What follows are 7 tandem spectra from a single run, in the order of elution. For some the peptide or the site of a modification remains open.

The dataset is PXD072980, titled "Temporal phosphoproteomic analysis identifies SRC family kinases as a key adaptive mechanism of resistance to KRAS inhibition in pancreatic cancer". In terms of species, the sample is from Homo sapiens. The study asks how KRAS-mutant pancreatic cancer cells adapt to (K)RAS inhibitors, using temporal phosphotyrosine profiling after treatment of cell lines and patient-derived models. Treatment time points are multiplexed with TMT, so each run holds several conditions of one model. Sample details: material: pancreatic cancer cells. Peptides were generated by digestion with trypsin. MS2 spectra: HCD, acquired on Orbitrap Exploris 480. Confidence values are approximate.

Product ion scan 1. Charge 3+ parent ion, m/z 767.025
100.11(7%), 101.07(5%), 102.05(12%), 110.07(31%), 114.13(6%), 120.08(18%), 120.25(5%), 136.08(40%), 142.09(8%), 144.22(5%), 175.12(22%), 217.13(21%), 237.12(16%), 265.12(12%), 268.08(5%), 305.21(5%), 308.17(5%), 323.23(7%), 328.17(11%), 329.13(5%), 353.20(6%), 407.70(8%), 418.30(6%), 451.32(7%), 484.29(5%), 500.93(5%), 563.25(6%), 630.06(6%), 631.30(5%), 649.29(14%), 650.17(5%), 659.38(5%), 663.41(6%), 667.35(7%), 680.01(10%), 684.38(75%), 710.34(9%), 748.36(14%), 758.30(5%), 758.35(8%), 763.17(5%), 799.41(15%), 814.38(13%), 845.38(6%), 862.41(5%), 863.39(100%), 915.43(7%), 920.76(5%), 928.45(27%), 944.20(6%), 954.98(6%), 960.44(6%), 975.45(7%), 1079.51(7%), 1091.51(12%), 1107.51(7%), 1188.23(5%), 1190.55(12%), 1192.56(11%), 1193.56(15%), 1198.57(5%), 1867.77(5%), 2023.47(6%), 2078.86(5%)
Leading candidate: [+304.2071]-TY[+79.9663]VDPFTYEDPNQAVR
Assignment confidence: 99%
Peaks accounted for:
100.11(7%) (?), 101.07(5%) (Q immonium), 102.05(12%) (E immonium), 110.07(31%) (?), 114.13(6%) (?), 120.08(18%) (F immonium), 120.25(5%) (?), 136.08(40%) (Y immonium), 142.09(8%) (?), 144.22(5%) (?), 175.12(22%) (y1), 217.13(21%) (?), 237.12(16%) (internal TY-CO), 265.12(12%) (internal TY), 268.08(5%) (?), 305.21(5%) (intact tag), 308.17(5%) (?), 323.23(7%) (?), 328.17(11%) (?), 329.13(5%) (?), 353.20(6%) (?), 407.70(8%) (?), 418.30(6%) (?), 451.32(7%) (?), 484.29(5%) (?), 500.93(5%) (?), 563.25(6%) (?), 630.06(6%) (?), 631.30(5%) (?), 649.29(14%) (b2), 650.17(5%) (?), 659.38(5%) (?), 663.41(6%) (?), 667.35(7%) (y6-NH3), 680.01(10%) (?), 684.38(75%) (y6), 710.34(9%) (?), 748.36(14%) (b3), 758.30(5%) (?), 758.35(8%) (?), 763.17(5%) (?), 799.41(15%) (y7), 814.38(13%) (?), 845.38(6%) (b4-H2O), 862.41(5%) (?), 863.39(100%) (b4), 915.43(7%) (?), 920.76(5%) (?), 928.45(27%) (y8), 944.20(6%) (?), 954.98(6%) (?), 960.44(6%) (b5), 975.45(7%) (?), 1079.51(7%) (a6), 1091.51(12%) (y9), 1107.51(7%) (b6), 1188.23(5%) (?), 1190.55(12%) (b7-H2O), 1192.56(11%) (y10), 1193.56(15%) (y10 isotope), 1198.57(5%) (?), 1867.77(5%) (?), 2023.47(6%) (?), 2078.86(5%) (?)

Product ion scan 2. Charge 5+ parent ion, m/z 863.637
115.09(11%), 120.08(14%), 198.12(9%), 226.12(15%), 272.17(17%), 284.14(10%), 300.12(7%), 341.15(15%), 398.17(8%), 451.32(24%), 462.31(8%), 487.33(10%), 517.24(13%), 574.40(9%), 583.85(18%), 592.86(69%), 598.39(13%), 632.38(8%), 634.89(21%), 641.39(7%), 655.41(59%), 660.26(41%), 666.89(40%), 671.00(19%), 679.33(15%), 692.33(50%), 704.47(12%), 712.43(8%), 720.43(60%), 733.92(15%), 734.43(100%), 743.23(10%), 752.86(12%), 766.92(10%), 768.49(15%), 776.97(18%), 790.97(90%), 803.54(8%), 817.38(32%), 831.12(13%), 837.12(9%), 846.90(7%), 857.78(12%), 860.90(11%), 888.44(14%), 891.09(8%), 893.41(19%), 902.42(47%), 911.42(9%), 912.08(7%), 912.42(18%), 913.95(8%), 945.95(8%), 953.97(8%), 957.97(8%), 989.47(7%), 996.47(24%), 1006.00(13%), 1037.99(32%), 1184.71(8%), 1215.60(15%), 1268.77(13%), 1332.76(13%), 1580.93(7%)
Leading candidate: [+304.2071]-K[+304.2071]SVSSSPWLPQDGFDPSDY[+79.9663]AEPM[+15.9949]DAVVK[+304.2071]PR
Assignment confidence: 99%
Peaks accounted for:
115.09(11%) (?), 120.08(14%) (F immonium), 198.12(9%) (internal PQ-CO), 226.12(15%) (internal PQ), 272.17(17%) (y2), 284.14(10%) (internal PW), 300.12(7%) (internal DPS), 341.15(15%) (internal PQD), 398.17(8%) (internal PQDG), 451.32(24%) (?), 462.31(8%) (b3++), 487.33(10%) (y6++), 517.24(13%) (?), 574.40(9%) (?), 583.85(18%) (b6-H2O++), 592.86(69%) (b6++), 598.39(13%) (?), 632.38(8%) (b7-H2O++), 634.89(21%) (y9-CH4SO++), 641.39(7%) (b7++), 655.41(59%) (?), 660.26(41%) (internal PQDGFD), 666.89(40%) (y9++), 671.00(19%) (?), 679.33(15%) (?), 692.33(50%) (y15+++), 704.47(12%) (y3), 712.43(8%) (?), 720.43(60%) (?), 733.92(15%) (?), 734.43(100%) (b8++), 743.23(10%) (internal PSDY[+79.9663]AE), 752.86(12%) (?), 766.92(10%) (y11++), 768.49(15%) (?), 776.97(18%) (?), 790.97(90%) (b9++), 803.54(8%) (y4), 817.38(32%) (?), 831.12(13%) (?), 837.12(9%) (?), 846.90(7%) (?), 857.78(12%) (?), 860.90(11%) (?), 888.44(14%) (y12++), 891.09(8%) (?), 893.41(19%) (?), 902.42(47%) (?), 911.42(9%) (?), 912.08(7%) (y21+++), 912.42(18%) (y21+++ isotope), 913.95(8%) (y13-CH4SO++), 945.95(8%) (y13++), 953.97(8%) (?), 957.97(8%) (?), 989.47(7%) (y14++), 996.47(24%) (?), 1006.00(13%) (y15-CH4SO++), 1037.99(32%) (y15++), 1184.71(8%) (b6), 1215.60(15%) (?), 1268.77(13%) (y9-CH4SO), 1332.76(13%) (y9), 1580.93(7%) (b9)

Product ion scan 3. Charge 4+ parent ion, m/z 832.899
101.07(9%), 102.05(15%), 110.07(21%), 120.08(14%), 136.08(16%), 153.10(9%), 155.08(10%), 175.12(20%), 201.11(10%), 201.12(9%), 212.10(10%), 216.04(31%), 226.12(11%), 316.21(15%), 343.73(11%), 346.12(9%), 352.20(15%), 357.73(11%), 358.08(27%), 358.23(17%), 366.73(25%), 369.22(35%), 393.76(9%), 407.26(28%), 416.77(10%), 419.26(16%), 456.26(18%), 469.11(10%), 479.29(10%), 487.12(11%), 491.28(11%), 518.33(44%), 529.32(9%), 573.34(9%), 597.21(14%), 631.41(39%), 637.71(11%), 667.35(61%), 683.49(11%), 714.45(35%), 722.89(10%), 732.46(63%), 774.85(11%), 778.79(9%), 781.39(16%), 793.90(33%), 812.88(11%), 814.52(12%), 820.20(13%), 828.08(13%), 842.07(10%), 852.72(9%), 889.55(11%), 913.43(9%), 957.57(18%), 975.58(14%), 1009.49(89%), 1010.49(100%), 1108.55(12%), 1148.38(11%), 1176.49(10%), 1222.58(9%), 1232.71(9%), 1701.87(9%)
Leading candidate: [+304.2071]-NVLTVGSVSSEELDENY[+79.9663]VPMNPNSPPR
Assignment confidence: 75%
Other contenders: [+304.2071]-NVLTVGSVS[+79.9663]SEELDENYVPMNPNSPPR [5%]
Peaks accounted for, taking the likeliest candidate:
101.07(9%) (?), 102.05(15%) (E immonium), 110.07(21%) (?), 120.08(14%) (?), 136.08(16%) (Y immonium), 153.10(9%) (?), 155.08(10%) (?), 175.12(20%) (y1), 201.11(10%) (?), 201.12(9%) (internal TV), 212.10(10%) (internal NP), 216.04(31%) (Y(ph) immonium), 226.12(11%) (?), 316.21(15%) (?), 343.73(11%) (?), 346.12(9%) (internal SEE), 352.20(15%) (y3-NH3), 357.73(11%) (?), 358.08(27%) (internal NY[+79.9663]), 358.23(17%) (?), 366.73(25%) (?), 369.22(35%) (y3), 393.76(9%) (?), 407.26(28%) (?), 416.77(10%) (?), 419.26(16%) (b1), 456.26(18%) (y4), 469.11(10%) (internal ENY[+79.9663]-H2O), 479.29(10%) (?), 487.12(11%) (internal ENY[+79.9663]), 491.28(11%) (?), 518.33(44%) (b2), 529.32(9%) (?), 573.34(9%) (?), 597.21(14%) (?), 631.41(39%) (b3), 637.71(11%) (?), 667.35(61%) (y6), 683.49(11%) (?), 714.45(35%) (b4-H2O), 722.89(10%) (?), 732.46(63%) (b4), 774.85(11%) (?), 778.79(9%) (?), 781.39(16%) (y7), 793.90(33%) (?), 812.88(11%) (?), 814.52(12%) (?), 820.20(13%) (?), 828.08(13%) (?), 842.07(10%) (?), 852.72(9%) (?), 889.55(11%) (?), 913.43(9%) (?), 957.57(18%) (b7-H2O), 975.58(14%) (b7), 1009.49(89%) (y9), 1010.49(100%) (y9 isotope), 1108.55(12%) (y10), 1148.38(11%) (?), 1176.49(10%) (?), 1222.58(9%) (?), 1232.71(9%) (?), 1701.87(9%) (?)

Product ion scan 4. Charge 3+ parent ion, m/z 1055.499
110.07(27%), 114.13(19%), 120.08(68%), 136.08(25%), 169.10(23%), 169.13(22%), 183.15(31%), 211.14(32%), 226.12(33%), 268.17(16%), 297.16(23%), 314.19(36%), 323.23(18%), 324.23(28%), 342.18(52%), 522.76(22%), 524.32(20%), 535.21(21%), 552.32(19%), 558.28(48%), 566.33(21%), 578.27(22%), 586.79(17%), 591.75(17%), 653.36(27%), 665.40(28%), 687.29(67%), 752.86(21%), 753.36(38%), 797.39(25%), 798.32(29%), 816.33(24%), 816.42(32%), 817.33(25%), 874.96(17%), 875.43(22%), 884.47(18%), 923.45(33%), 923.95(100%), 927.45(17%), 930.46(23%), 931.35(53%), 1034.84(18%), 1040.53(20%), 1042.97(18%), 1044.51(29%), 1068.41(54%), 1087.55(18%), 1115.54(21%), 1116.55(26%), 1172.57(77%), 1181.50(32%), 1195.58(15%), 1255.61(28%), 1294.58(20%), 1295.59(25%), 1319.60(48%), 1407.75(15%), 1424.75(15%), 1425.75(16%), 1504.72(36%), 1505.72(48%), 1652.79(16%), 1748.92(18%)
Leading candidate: [+304.2071]-FNSYNNAGM[+15.9949]PPFPIIIHDEPTY[+79.9663]AR
Assignment confidence: 99%
Peaks accounted for:
110.07(27%) (H immonium), 114.13(19%) (?), 120.08(68%) (F immonium), 136.08(25%) (Y immonium), 169.10(23%) (?), 169.13(22%) (?), 183.15(31%) (internal PI-CO), 211.14(32%) (internal PI), 226.12(33%) (?), 268.17(16%) (?), 297.16(23%) (?), 314.19(36%) (?), 323.23(18%) (?), 324.23(28%) (internal PII), 342.18(52%) (internal PPF), 522.76(22%) (?), 524.32(20%) (?), 535.21(21%) (?), 552.32(19%) (internal PPFPI), 558.28(48%) (?), 566.33(21%) (b2), 578.27(22%) (?), 586.79(17%) (?), 591.75(17%) (?), 653.36(27%) (b3), 665.40(28%) (internal PPFPII), 687.29(67%) (y5), 752.86(21%) (y12++), 753.36(38%) (y12++ isotope), 797.39(25%) (?), 798.32(29%) (y6-H2O), 816.33(24%) (y6), 816.42(32%) (b4), 817.33(25%) (y6 isotope), 874.96(17%) (?), 875.43(22%) (?), 884.47(18%) (?), 923.45(33%) (y15++), 923.95(100%) (?), 927.45(17%) (?), 930.46(23%) (b5), 931.35(53%) (y7), 1034.84(18%) (?), 1040.53(20%) (?), 1042.97(18%) (?), 1044.51(29%) (b6), 1068.41(54%) (y8), 1087.55(18%) (a7), 1115.54(21%) (b7), 1116.55(26%) (b7 isotope), 1172.57(77%) (b8), 1181.50(32%) (y9), 1195.58(15%) (?), 1255.61(28%) (b9-CH4SO), 1294.58(20%) (y10), 1295.59(25%) (y10 isotope), 1319.60(48%) (b9), 1407.75(15%) (?), 1424.75(15%) (?), 1425.75(16%) (?), 1504.72(36%) (y12), 1505.72(48%) (y12 isotope), 1652.79(16%) (?), 1748.92(18%) (?)

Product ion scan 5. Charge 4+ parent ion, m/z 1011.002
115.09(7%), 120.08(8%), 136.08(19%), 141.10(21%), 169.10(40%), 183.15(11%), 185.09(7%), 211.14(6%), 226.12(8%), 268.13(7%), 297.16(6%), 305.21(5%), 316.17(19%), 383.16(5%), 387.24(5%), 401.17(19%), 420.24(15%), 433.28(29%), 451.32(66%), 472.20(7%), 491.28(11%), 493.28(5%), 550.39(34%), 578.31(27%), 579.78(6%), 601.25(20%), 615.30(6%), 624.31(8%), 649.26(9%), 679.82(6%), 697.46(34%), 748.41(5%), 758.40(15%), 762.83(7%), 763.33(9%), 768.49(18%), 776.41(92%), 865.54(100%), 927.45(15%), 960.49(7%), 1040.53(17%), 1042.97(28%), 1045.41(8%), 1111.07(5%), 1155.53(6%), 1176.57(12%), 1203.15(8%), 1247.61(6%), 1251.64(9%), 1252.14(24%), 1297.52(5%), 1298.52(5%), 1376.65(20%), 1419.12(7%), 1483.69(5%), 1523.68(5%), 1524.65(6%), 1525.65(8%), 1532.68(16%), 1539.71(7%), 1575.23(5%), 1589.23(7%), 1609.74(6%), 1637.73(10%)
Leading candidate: [+304.2071]-DASPTPSTDAEYPANGSGADRIY[+79.9663]DLNIPAFVK[+304.2071]
Assignment confidence: 75%
Other contenders: [+304.2071]-DASPTPSTDAEYPANGS[+79.9663]GADRIYDLNIPAFVK[+304.2071] [15%]
Peaks accounted for, taking the likeliest candidate:
115.09(7%) (?), 120.08(8%) (F immonium), 136.08(19%) (Y immonium), 141.10(21%) (internal PA-CO), 169.10(40%) (internal PA), 183.15(11%) (internal IP-CO), 185.09(7%) (internal SP), 211.14(6%) (internal IP), 226.12(8%) (?), 268.13(7%) (?), 297.16(6%) (?), 305.21(5%) (intact tag), 316.17(19%) (internal PAF), 383.16(5%) (?), 387.24(5%) (?), 401.17(19%) (internal PSTD), 420.24(15%) (b1), 433.28(29%) (y5++), 451.32(66%) (y1), 472.20(7%) (internal PSTDA), 491.28(11%) (b2), 493.28(5%) (?), 550.39(34%) (y2), 578.31(27%) (b3), 579.78(6%) (?), 601.25(20%) (internal PSTDAE), 615.30(6%) (?), 624.31(8%) (?), 649.26(9%) (?), 679.82(6%) (?), 697.46(34%) (y3), 748.41(5%) (a5), 758.40(15%) (b5-H2O), 762.83(7%) (?), 763.33(9%) (?), 768.49(18%) (y4), 776.41(92%) (b5), 865.54(100%) (y5), 927.45(15%) (?), 960.49(7%) (b7), 1040.53(17%) (?), 1042.97(28%) (?), 1045.41(8%) (?), 1111.07(5%) (?), 1155.53(6%) (?), 1176.57(12%) (b9), 1203.15(8%) (?), 1247.61(6%) (b10), 1251.64(9%) (y20++), 1252.14(24%) (y20++ isotope), 1297.52(5%) (?), 1298.52(5%) (?), 1376.65(20%) (b11), 1419.12(7%) (?), 1483.69(5%) (?), 1523.68(5%) (b26-NH3++), 1524.65(6%) (?), 1525.65(8%) (?), 1532.68(16%) (?), 1539.71(7%) (b12), 1575.23(5%) (?), 1589.23(7%) (?), 1609.74(6%) (?), 1637.73(10%) (?)

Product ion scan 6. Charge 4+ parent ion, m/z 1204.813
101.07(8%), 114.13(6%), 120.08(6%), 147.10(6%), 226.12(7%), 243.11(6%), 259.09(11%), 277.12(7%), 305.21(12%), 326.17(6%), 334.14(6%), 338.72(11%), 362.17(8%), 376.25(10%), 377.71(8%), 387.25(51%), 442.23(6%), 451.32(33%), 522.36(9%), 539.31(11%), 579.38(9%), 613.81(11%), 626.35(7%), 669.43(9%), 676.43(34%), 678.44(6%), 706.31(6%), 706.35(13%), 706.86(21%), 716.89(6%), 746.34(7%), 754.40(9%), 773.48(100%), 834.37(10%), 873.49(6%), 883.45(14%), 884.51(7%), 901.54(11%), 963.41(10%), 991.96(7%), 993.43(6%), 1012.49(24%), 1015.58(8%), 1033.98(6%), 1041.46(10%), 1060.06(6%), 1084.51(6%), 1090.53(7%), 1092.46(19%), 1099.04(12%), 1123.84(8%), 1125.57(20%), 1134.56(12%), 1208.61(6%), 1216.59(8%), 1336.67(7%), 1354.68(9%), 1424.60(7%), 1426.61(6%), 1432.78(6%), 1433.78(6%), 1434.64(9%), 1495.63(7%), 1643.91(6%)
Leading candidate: [+304.2071]-FLSTY[+79.9663]DGAETLC[+57.0215]LEDIY[+79.9663]TENVLEVWADVGM[+15.9949]AGPPQK[+304.2071]
Assignment confidence: 20%
Other contenders: [+304.2071]-FLSTY[+79.9663]DGAET[+79.9663]LC[+57.0215]LEDIYTENVLEVWADVGM[+15.9949]AGPPQK[+304.2071] [15%]; [+304.2071]-FLST[+79.9663]Y[+79.9663]DGAETLC[+57.0215]LEDIYTENVLEVWADVGM[+15.9949]AGPPQK[+304.2071] [10%]; [+304.2071]-FLS[+79.9663]TY[+79.9663]DGAETLC[+57.0215]LEDIYTENVLEVWADVGM[+15.9949]AGPPQK[+304.2071] [10%]
Peaks accounted for, taking the likeliest candidate:
101.07(8%) (Q immonium), 114.13(6%) (?), 120.08(6%) (F immonium), 147.10(6%) (?), 226.12(7%) (internal AGP), 243.11(6%) (?), 259.09(11%) (?), 277.12(7%) (?), 305.21(12%) (intact tag), 326.17(6%) (?), 334.14(6%) (?), 338.72(11%) (y3++), 362.17(8%) (?), 376.25(10%) (?), 377.71(8%) (?), 387.25(51%) (y4++), 442.23(6%) (?), 451.32(33%) (y1), 522.36(9%) (?), 539.31(11%) (?), 579.38(9%) (y2), 613.81(11%) (?), 626.35(7%) (?), 669.43(9%) (?), 676.43(34%) (y3), 678.44(6%) (?), 706.31(6%) (?), 706.35(13%) (?), 706.86(21%) (?), 716.89(6%) (?), 746.34(7%) (?), 754.40(9%) (?), 773.48(100%) (y4), 834.37(10%) (?), 873.49(6%) (?), 883.45(14%) (?), 884.51(7%) (y6-NH3), 901.54(11%) (y6), 963.41(10%) (?), 991.96(7%) (?), 993.43(6%) (?), 1012.49(24%) (?), 1015.58(8%) (?), 1033.98(6%) (?), 1041.46(10%) (?), 1060.06(6%) (?), 1084.51(6%) (?), 1090.53(7%) (?), 1092.46(19%) (?), 1099.04(12%) (?), 1123.84(8%) (?), 1125.57(20%) (?), 1134.56(12%) (?), 1208.61(6%) (?), 1216.59(8%) (?), 1336.67(7%) (?), 1354.68(9%) (?), 1424.60(7%) (?), 1426.61(6%) (?), 1432.78(6%) (?), 1433.78(6%) (?), 1434.64(9%) (?), 1495.63(7%) (?), 1643.91(6%) (?)

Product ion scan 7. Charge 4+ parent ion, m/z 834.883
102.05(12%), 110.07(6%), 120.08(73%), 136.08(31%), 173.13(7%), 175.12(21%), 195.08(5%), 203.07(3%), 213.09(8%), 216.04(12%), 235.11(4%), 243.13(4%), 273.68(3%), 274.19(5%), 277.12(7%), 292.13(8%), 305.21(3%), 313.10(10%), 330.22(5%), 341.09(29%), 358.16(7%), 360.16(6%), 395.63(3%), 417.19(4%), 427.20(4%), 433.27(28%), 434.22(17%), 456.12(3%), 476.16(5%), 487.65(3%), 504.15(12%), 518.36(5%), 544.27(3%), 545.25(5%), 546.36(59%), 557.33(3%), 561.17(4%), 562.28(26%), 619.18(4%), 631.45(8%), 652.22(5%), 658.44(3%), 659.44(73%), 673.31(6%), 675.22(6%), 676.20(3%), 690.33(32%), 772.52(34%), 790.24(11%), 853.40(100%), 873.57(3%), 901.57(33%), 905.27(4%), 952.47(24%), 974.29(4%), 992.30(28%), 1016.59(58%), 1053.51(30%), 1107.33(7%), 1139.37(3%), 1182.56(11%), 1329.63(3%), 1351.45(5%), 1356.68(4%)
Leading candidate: [+304.2071]-QLIIEDPY[+79.9663]YGNDSDFETVYQQC[+57.0215]VR
Assignment confidence: 75%
Other contenders: [+304.2071]-QLIIEDPYY[+79.9663]GNDSDFETVYQQC[+57.0215]VR [20%]
Peaks accounted for, taking the likeliest candidate:
102.05(12%) (E immonium), 110.07(6%) (?), 120.08(73%) (F immonium), 136.08(31%) (Y immonium), 173.13(7%) (?), 175.12(21%) (y1), 195.08(5%) (?), 203.07(3%) (internal DS), 213.09(8%) (internal DP), 216.04(12%) (Y(ph) immonium), 235.11(4%) (?), 243.13(4%) (internal IE), 273.68(3%) (?), 274.19(5%) (y2), 277.12(7%) (internal FE), 292.13(8%) (internal YQ), 305.21(3%) (intact tag), 313.10(10%) (internal PY[+79.9663]-CO), 330.22(5%) (?), 341.09(29%) (internal PY[+79.9663]), 358.16(7%) (internal IED), 360.16(6%) (?), 395.63(3%) (?), 417.19(4%) (y3-NH3), 427.20(4%) (y6++), 433.27(28%) (b1), 434.22(17%) (y3), 456.12(3%) (internal DPY[+79.9663]), 476.16(5%) (?), 487.65(3%) (?), 504.15(12%) (internal PY[+79.9663]Y), 518.36(5%) (a2), 544.27(3%) (y4-H2O), 545.25(5%) (y4-NH3), 546.36(59%) (b2), 557.33(3%) (?), 561.17(4%) (internal PY[+79.9663]YG), 562.28(26%) (y4), 619.18(4%) (internal DPY[+79.9663]Y), 631.45(8%) (a3), 652.22(5%) (?), 658.44(3%) (?), 659.44(73%) (b3), 673.31(6%) (y5-NH3), 675.22(6%) (internal PY[+79.9663]YGN), 676.20(3%) (?), 690.33(32%) (y5), 772.52(34%) (b4), 790.24(11%) (internal PY[+79.9663]YGND), 853.40(100%) (y6), 873.57(3%) (a5), 901.57(33%) (b5), 905.27(4%) (?), 952.47(24%) (y7), 974.29(4%) (?), 992.30(28%) (?), 1016.59(58%) (b6), 1053.51(30%) (y8), 1107.33(7%) (?), 1139.37(3%) (?), 1182.56(11%) (y9), 1329.63(3%) (y10), 1351.45(5%) (?), 1356.68(4%) (b8)